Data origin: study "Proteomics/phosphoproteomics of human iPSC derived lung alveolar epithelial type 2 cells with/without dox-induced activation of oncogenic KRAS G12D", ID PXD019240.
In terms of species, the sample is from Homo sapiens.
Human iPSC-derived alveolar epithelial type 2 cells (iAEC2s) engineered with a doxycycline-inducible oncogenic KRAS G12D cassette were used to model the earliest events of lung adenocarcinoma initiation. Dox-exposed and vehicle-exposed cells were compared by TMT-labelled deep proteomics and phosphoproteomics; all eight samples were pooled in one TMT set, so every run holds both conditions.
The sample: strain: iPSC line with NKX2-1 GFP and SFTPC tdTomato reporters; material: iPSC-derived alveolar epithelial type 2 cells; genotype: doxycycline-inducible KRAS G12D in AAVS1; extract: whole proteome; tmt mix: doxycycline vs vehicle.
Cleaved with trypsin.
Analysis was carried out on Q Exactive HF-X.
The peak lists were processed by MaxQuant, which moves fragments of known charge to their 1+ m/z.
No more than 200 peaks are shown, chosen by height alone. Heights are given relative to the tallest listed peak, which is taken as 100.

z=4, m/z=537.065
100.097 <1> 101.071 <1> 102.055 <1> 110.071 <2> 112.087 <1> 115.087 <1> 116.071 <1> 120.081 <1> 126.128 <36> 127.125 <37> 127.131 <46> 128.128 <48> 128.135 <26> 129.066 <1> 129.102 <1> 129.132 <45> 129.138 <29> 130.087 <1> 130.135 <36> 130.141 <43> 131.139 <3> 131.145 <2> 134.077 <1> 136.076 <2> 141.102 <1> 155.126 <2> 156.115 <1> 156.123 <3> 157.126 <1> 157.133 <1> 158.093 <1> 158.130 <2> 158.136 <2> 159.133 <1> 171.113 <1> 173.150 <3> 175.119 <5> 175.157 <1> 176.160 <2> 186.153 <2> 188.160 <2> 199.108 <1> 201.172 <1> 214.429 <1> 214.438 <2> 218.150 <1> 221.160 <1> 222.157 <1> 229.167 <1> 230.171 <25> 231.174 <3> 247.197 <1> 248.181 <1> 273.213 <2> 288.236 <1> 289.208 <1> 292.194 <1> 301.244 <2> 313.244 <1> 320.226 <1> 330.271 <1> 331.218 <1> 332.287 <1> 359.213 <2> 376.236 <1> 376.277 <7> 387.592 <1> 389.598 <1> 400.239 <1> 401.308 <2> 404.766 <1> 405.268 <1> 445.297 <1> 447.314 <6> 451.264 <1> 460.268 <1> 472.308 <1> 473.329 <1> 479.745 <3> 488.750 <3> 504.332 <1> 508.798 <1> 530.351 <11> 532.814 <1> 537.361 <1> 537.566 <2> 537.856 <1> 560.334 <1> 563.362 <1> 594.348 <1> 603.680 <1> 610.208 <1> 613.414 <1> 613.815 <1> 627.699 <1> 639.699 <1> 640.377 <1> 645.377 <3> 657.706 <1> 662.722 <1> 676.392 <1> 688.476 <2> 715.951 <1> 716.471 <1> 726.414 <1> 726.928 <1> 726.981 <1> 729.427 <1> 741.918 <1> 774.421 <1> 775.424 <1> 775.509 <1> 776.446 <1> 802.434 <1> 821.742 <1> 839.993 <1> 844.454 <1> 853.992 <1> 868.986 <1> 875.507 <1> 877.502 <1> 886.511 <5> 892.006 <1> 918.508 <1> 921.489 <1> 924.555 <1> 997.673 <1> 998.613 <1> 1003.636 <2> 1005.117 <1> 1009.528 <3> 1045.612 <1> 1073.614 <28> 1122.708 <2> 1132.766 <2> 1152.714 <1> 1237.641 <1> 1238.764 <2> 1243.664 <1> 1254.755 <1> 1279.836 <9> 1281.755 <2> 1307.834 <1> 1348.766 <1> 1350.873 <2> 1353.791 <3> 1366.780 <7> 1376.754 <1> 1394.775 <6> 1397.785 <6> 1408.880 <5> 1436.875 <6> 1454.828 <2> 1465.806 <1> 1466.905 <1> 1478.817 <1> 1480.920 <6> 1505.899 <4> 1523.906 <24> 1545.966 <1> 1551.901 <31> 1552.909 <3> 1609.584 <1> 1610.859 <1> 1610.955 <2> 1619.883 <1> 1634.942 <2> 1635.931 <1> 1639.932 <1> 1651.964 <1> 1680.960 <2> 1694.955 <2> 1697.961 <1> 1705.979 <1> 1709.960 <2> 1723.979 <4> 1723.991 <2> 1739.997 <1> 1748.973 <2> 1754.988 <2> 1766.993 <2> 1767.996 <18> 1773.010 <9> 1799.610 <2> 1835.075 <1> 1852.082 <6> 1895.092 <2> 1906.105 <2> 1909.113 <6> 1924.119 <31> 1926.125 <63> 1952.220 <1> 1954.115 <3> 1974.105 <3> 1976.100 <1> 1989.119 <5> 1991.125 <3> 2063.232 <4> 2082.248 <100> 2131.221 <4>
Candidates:
1. [TMT6plex]-EK[TMT6plex]SK[TMT6plex]FEDM[Oxidation]AK[TMT6plex] (90%)
Elemental formula: C84[13C]16H165N17[15N]4O27S; Theoretical neutral mass: 2144.2323 Da; Matched intensity: 52%; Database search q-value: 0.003; Source protein: High mobility group protein B2 (HMGB2, P26583); Protein positions: 56-65; Species: Homo sapiens; Measured neutral mass: 2144.231 Da
Labelled peaks:
y1	376.28
y2	447.31
y3	594.35
b1	359.21
b2	716.47
b4^3	387.59
b5	1307.83
b6	1436.88
b7	1551.90
y3-CH4SO	530.35
y4-CH4SO	645.38
y5-CH4SO	774.42
y6-CH4SO	921.49
b8-CH4SO	1634.94
b9-CH4SO	1705.98
a1	331.22
a2	688.48
a3	775.51
a5	1279.84
a6	1408.88
a7	1523.91
parent-NH3^4	532.81
immonium E	102.06
immonium F	120.08
intact tag	230.17
reporter ion	126.13
reporter ion	127.13
reporter ion	127.13
reporter ion	128.13
reporter ion	128.14
reporter ion	129.13
reporter ion	129.14
reporter ion	130.14
reporter ion	130.14
reporter ion	131.14
reporter ion	131.15
intact tag isotope	231.17
b7 isotope	1552.91
b8-CH4SO isotope	1635.93